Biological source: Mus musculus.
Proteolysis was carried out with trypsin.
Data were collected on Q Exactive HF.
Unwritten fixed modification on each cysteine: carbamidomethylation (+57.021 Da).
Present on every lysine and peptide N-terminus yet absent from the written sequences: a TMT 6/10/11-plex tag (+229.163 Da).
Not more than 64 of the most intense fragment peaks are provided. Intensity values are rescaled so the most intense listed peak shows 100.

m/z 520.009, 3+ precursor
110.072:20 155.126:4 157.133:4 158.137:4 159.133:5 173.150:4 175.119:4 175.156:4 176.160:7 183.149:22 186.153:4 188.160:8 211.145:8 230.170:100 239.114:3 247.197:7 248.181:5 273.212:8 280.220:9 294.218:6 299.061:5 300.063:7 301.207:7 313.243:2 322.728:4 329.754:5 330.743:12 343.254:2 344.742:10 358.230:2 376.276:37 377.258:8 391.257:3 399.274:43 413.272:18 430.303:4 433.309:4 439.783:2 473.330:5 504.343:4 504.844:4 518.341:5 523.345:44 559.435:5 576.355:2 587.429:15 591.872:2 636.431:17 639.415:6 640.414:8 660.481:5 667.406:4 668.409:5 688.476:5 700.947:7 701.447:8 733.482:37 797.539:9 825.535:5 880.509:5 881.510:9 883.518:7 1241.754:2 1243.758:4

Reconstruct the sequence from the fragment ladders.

Neutral mass 1557.005 Da (precursor m/z 520.009, 3+).

y series | from C-terminus | start H2O + H+ (19.018):
y1 376.276: +357.258 = K(+229.16)
y2 523.345: +147.069 = F
y3 636.431: +113.086 = L/I
y4 733.482: +97.051 = P
Remaining mass between the last y ion and MH+: 824.53 = an open gap

b ions: N-terminus first, starting mass one proton (1.007):
b1 587.429: +586.422 = K(+229.16) with the terminal +229.16
b2 688.476: +101.047 = T
b3 825.535: +137.059 = H

Record: peptide KTHPLFK, matched; mass 1557.001 Da, calculated. The masses do not tell L from I, so that choice is not read from the ladders.

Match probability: 99%
Fragment matches: 110.07 (Imm-H); 230.17 (cleaved tag); 294.22 (b1^2+); 344.74 (b2^2+); 376.28 (y1); 413.27 (b3^2+); 518.34 (b5^2+); 523.35 (y2); 559.44 (a1); 587.43 (b1); 591.87 (b6^2+); 636.43 (y3); 660.48 (a2); 688.48 (b2); 733.48 (y4); 797.54 (a3); 825.54 (b3)